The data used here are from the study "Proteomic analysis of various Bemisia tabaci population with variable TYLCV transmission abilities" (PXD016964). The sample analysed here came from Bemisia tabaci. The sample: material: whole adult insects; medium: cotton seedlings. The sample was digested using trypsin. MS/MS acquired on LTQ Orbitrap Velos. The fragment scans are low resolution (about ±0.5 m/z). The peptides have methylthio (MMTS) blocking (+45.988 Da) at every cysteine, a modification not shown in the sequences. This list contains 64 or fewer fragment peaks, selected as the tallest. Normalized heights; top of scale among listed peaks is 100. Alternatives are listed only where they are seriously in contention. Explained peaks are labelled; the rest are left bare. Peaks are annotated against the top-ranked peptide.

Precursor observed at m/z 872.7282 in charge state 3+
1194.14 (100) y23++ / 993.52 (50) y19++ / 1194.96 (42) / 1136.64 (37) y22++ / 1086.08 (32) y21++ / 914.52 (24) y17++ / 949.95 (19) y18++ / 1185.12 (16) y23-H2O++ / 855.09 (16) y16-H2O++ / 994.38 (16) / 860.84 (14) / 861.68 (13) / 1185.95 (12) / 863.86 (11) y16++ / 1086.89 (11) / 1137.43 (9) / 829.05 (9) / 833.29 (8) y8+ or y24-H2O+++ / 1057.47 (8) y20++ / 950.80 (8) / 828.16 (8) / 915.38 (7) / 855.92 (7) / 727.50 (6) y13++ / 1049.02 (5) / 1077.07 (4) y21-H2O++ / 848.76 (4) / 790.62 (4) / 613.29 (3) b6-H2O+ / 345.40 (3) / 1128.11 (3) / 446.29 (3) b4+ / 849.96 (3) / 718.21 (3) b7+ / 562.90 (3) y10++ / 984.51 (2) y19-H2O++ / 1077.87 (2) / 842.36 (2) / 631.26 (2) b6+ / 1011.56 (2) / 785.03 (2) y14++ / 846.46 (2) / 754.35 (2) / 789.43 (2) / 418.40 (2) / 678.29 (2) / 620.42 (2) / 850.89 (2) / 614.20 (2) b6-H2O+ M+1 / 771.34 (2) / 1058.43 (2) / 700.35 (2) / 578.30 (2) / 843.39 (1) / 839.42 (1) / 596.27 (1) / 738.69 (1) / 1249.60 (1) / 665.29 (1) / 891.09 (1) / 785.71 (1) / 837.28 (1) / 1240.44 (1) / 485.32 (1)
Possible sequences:
  TQDTGQSATASDVDDYQASTRPSSK (very high)
Mods: none
Molecular formula: C104H166N32O47
Calculated monoisotopic mass: 2615.1583 Da
Mass error: +1.7 ppm
Explained intensity: 62%
Organism: Bemisia tabaci
Order not fixed by the main ion series: T1-Q2, A10-S11, V13-D15, Y16-K25